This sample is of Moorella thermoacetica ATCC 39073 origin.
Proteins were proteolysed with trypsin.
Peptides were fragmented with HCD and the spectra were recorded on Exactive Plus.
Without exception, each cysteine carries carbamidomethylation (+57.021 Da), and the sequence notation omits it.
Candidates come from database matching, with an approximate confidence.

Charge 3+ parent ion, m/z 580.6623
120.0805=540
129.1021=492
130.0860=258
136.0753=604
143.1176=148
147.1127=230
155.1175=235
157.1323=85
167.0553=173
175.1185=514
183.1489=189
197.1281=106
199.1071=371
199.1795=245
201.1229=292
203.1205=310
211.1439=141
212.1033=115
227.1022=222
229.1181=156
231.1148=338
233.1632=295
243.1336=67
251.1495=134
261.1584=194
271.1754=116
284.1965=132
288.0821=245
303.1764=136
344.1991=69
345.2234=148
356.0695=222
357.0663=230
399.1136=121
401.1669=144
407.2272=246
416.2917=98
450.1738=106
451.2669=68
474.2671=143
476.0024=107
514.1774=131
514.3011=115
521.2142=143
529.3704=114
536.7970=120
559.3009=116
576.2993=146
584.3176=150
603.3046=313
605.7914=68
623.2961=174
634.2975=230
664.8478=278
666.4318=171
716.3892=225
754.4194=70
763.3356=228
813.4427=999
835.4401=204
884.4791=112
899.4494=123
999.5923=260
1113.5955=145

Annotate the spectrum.
175.1185,y1
203.1205,a2
231.1148,b2
271.1754,y2-NH3
284.1965,int. LLG
344.1991,b3
345.2234,y3
407.2272,y7^2
474.2671,y4
514.3011,b5
603.3046,y5
716.3892,y6
813.4427,y7
884.4791,y8
1113.5955,y11

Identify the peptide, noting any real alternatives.
VMLLGIAGTAPLEEGIR [99%]

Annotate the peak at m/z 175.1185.
Peak at m/z 175.1185, assigned y1: the last residue (R), charge 1+.

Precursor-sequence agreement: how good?
Calculated m/z: 580.6623; error: 0.0 ppm.

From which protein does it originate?
M18 family aminopeptidase (Moth_0123, Q2RM77), residues 94 to 110; it is shared, with other genes numbering 1.

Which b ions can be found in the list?
b2, b3 and b5.